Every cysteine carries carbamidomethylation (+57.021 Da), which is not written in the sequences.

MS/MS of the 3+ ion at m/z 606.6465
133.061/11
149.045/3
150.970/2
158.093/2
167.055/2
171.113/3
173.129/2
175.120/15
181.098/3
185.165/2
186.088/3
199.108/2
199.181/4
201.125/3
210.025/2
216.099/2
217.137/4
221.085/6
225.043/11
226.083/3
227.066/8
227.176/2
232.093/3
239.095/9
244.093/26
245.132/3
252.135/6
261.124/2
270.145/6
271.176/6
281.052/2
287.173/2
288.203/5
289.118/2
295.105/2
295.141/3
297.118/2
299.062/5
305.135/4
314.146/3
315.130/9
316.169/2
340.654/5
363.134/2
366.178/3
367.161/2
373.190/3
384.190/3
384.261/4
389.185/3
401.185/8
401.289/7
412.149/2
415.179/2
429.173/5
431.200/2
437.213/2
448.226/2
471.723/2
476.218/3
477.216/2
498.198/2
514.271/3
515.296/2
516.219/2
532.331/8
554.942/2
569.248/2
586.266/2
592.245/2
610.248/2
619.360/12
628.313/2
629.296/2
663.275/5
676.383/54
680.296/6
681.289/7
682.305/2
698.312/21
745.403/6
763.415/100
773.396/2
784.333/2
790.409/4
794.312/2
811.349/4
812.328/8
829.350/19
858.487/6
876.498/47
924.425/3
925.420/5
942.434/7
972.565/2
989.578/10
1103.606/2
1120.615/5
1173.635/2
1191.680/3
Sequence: DQANPTAMLLSGSMLLR (99%)
Modifications: none | Monoisotopic mass: 1816.9175 Da | Matched intensity: 79% | From protein: Isocitrate dehydrogenase [NAD] subunit 1, mitochondrial (FUG_LOCUS18700, A0A2H3GY98) | Location: 313-329 | Taxon: Gibberella zeae | Measured neutral mass: 1816.918 Da | Residues whose order the peaks leave open: D1-Q2, P5-A7
Peak assignments: 158.093 (y1-17); 171.113 (int(PT-28)); 173.129 (int(LS-28)); 175.120 (y1); 181.098 (int(PT-18)); 186.088 (int(AN)); 199.108 (int(PT)); 199.181 (int(LL-28)); 201.125 (int(LS)); 216.099 (a2); 217.137 (int(ML-28)); 226.083 (b2-18); 227.066 (b2-17); 227.176 (int(LL)); 232.093 (int(SGS)); 244.093 (b2); 245.132 (int(ML)); 252.135 (int(PTA-18)); 270.145 (int(PTA)); 271.176 (y2-17); 288.203 (y2); 297.118 (b3-18); 314.146 (int(QAN)); 315.130 (b3); 316.169 (int(AML)); 363.134 (int(SGSM)); 384.190 (int(ANPT)); 384.261 (y3-17); 389.185 (int(GSML)); 401.185 (int(PTAM)); 401.289 (y3); 412.149 (b4-17); 429.173 (b4); 514.271 (int(PTAML)); 515.296 (y4-17); 532.331 (y4); 610.248 (b6-17); 619.360 (y5); 676.383 (y6); 680.296 (b7-18); 681.289 (b7-17); 698.312 (b7); 745.403 (y7-18); 763.415 (y7); 811.349 (b8-18); 812.328 (b8-17); 829.350 (b8); 858.487 (y8-18); 876.498 (y8); 924.425 (b9-18); 925.420 (b9-17); 942.434 (b9); 972.565 (y9-17); 989.578 (y9); 1103.606 (y10-17); 1120.615 (y10)

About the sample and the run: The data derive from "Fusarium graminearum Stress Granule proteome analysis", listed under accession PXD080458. The sample was prepared from Fusarium graminearum. The study characterises heat shock-induced stress granule-like structures in the wheat pathogen Fusarium graminearum, using purification followed by RNA-seq and proteomics. Proteins in the stress granule-enriched fraction were compared with whole-cell lysate under heat shock to find putative stress granule components, such as the mRNA export factor FgYra1. Recorded for this sample: extract: stress granule-enriched fraction. The protein sample was treated with trypsin for digestion. Instrument | Q Exactive.